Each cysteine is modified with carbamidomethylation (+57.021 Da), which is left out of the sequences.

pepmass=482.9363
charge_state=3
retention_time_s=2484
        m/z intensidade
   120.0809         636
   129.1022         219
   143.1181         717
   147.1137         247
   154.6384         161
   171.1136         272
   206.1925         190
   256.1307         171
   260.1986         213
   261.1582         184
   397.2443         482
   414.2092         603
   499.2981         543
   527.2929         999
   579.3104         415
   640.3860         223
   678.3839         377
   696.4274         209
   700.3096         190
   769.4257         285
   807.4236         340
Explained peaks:
120.0809: Imm-F
129.1022: y1-H2O
147.1137: y1
260.1986: y2
261.1582: int FL
414.2092: b3
499.2981: a4
527.2929: b4
579.3104: y5
640.3860: b5
678.3839: y6
769.4257: b6
807.4236: y7
Top hit: REQLLEVGDFLK (prob. 99%)
Precursor error: -0.5 ppm
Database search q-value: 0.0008
Precursor neutral mass: 1445.787 Da

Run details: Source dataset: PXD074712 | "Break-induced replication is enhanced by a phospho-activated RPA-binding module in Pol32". Species in the dataset: Escherichia coli and Saccharomyces cerevisiae. Trx-Pol32 RBM kinase reactions were reduced with TCEP, alkylated with iodoacetamide, desalted, digested with trypsin, cleaned up on C18, with optional TiO2 phosphopeptide enrichment. nanoLC on PepMap Neo C18, Orbitrap Exploris 480 with FAIMS, DDA HCD. Recorded for this sample: material: recombinant Trx-Pol32 RBM (aa 248-264) fusion protein expressed in E. coli; treatment: in vitro kinase reaction with TAP-tagged Rim11. The peptides result from digestion with trypsin. Note that the data were acquired on Orbitrap Exploris 480 with HCD fragmentation.